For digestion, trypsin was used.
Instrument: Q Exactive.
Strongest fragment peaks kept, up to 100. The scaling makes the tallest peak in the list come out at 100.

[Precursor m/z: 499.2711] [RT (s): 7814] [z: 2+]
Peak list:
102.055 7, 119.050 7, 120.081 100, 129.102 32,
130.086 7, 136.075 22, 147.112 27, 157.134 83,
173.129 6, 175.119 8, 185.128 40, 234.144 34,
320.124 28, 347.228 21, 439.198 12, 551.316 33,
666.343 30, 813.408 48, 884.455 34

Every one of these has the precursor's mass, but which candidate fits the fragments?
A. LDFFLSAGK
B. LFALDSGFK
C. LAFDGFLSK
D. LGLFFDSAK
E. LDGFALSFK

The answer is C. Matched b and y ions: 2 for A, 3 for B, 8 for C, 2 for D and 2 for E.

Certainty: 0.99
Peak assignments: 120.081 imm F, 129.102 y1-H2O, 130.086 y1-NH3, 147.112 y1, 157.134 a2, 185.128 b2, 234.144 y2, 320.124 internal FDG, 347.228 y3, 551.316 y5, 666.343 y6, 813.408 y7, 884.455 y8